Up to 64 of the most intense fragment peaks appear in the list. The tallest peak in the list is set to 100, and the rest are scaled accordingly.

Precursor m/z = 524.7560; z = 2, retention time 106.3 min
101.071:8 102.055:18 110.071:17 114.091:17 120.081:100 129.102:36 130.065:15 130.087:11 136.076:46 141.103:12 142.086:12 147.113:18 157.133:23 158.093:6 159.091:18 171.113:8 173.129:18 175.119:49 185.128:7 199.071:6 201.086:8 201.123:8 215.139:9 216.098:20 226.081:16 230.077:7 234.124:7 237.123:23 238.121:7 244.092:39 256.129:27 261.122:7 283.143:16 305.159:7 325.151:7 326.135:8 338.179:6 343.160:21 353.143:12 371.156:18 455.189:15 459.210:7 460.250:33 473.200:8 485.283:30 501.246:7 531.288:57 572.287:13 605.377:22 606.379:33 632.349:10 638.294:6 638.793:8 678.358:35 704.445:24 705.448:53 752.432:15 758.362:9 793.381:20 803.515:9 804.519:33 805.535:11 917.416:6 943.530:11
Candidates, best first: {"TGPDGEVAFR": "90%"}
Mods: none
Error: -1.0 ppm
Bonds covered: 3 of 9
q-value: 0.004
Protein: Immunoglobulin-like and fibronectin type III domain-containing protein 1 (Igfn1, Q3KNY0)
Location: 1379-1388
Species: Mus musculus
Neutral mass: 1047.497 Da
Order taken from the database: T1-P3, G5-F9
Annotation:
175.119 y1
678.358 y6
793.381 y7
256.129 b3
371.156 b4
158.093 y1-NH3
305.159 y2-NH3
238.121 b3-H2O
353.143 b4-H2O
102.055 Imm-E
120.081 Imm-F
Probable second peptide in the scan: NEVVGLIFR, charge 2, m/z 523.80; its peaks: b2 244.092, b3 343.160, y5 605.377, y6 704.445, y7 803.515

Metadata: Origin (species): Mus musculus. Experimental condition: genotype: wild type; material: heart; extract: integral membrane fraction (carbonate-extracted); time: adult. Proteins were proteolysed with trypsin.